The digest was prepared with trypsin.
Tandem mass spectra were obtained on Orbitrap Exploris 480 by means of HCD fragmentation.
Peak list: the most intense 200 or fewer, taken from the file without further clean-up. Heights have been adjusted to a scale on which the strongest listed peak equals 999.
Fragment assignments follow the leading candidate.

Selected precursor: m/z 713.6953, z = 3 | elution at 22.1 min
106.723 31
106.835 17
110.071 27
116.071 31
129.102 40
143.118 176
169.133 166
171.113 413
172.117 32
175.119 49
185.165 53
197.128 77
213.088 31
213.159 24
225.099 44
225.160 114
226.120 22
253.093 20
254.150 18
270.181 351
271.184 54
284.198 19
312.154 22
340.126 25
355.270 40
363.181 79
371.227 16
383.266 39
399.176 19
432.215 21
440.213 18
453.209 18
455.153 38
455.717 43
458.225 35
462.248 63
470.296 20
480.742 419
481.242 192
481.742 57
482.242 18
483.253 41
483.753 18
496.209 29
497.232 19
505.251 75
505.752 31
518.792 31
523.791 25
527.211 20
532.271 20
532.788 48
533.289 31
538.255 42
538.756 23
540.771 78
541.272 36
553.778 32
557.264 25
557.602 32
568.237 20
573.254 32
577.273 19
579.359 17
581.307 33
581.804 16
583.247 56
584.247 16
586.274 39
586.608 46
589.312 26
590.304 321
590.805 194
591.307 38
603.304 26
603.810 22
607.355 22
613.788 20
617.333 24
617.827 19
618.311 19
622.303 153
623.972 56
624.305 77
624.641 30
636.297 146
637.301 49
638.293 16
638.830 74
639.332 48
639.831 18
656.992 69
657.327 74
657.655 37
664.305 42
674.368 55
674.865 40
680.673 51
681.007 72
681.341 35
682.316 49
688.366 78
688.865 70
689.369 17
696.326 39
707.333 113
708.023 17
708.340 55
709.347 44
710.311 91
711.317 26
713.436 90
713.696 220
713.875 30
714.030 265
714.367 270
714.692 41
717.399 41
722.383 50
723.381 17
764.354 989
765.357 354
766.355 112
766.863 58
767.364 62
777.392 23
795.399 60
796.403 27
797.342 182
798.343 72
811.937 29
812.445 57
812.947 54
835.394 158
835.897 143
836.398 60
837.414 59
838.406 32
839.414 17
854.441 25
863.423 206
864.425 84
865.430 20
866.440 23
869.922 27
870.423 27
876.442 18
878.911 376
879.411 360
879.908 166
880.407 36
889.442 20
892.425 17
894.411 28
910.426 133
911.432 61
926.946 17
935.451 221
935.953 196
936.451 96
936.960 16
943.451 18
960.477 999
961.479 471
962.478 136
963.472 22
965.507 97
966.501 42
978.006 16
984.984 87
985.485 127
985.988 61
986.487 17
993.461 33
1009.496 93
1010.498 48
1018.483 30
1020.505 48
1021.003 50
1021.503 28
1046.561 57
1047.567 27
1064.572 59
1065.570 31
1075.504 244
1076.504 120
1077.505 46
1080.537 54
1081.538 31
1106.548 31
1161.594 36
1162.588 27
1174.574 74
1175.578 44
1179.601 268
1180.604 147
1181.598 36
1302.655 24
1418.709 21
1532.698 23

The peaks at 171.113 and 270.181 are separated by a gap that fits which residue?
The residue matching the gap of 99.068 is valine (V), residue mass 99.068.

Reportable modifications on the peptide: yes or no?
Yes; propionamide on C16.

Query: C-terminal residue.
Arginine (R)

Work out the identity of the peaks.
175.119: y1
363.181: y3
462.248: y4
636.297: y5
707.333: y6
764.354: y7
863.423: y8
432.215: y8^2+
960.477: y9
480.742: y9^2+
1075.504: y10
538.255: y10^2+
1174.574: y11
1302.655: y12
835.394: y15^2+
878.911: y16^2+
935.451: y17^2+
623.972: y17^3+
984.984: y18^2+
656.992: y18^3+
1020.505: y19^2+
680.673: y19^3+
171.113: b2
270.181: b3
383.266: b4
470.296: b5
607.355: b6
722.383: b7
837.414: b8
965.507: b9
483.253: b9^2+
1064.572: b10
532.788: b10^2+
1179.601: b11
590.304: b11^2+
638.830: b12^2+
688.366: b13^2+
943.451: y9-NH3
926.946: y17-NH3^2+
1046.561: b10-H2O
1161.594: b11-H2O
143.118: a2
355.270: a4
579.359: a6
708.023: prec-NH3^3+
713.696: prec^3+
169.133: int PV-CO
185.165: int VI-CO
197.128: int PV
213.088: int DP
213.159: int VI
225.099: int SH
253.093: int HD
254.150: int PVG
284.198: int AVI
312.154: int VDP
340.126: int SHD
371.227: int AVIS
453.209: int ISHD
455.153: int SHDD
458.225: int DDKV
110.071: imm. H
172.117: b2 iso1
271.184: b3 iso1
481.242: y9^2+ iso1
481.742: y9^2+ iso2
482.242: y9^2+ iso3
483.753: b9^2+ iso1
533.289: b10^2+ iso1
538.756: y10^2+ iso1
590.805: b11^2+ iso1
591.307: b11^2+ iso2
624.305: y17^3+ iso1
624.641: y17^3+ iso2
637.301: y5 iso1
639.332: b12^2+ iso1
639.831: b12^2+ iso2
657.327: y18^3+ iso1
681.007: y19^3+ iso1
681.341: y19^3+ iso2
688.865: b13^2+ iso1
689.369: b13^2+ iso2
708.340: y6 iso1
709.347: y6 iso2
714.030: prec^3+ iso1
714.367: prec^3+ iso2
723.381: b7 iso1
765.357: y7 iso1
766.355: y7 iso2
767.364: y7 iso3
835.897: y15^2+ iso1
836.398: y15^2+ iso2
864.425: y8 iso1
865.430: y8 iso2
879.411: y16^2+ iso1
879.908: y16^2+ iso2
880.407: y16^2+ iso3
935.953: y17^2+ iso1
936.451: y17^2+ iso2
936.960: y17^2+ iso3
961.479: y9 iso1
962.478: y9 iso2
985.485: y18^2+ iso1
985.988: y18^2+ iso2
986.487: y18^2+ iso3
1021.003: y19^2+ iso1
1021.503: y19^2+ iso2
1047.567: b10-H2O iso1
1065.570: b10 iso1
1076.504: y10 iso1
1077.505: y10 iso2
1162.588: b11-H2O iso1
1175.578: y11 iso1
1180.604: b11 iso1
1181.598: b11 iso2

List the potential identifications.
VAVISHDDKVDPVGAC[Propionamide]VGMR - 90%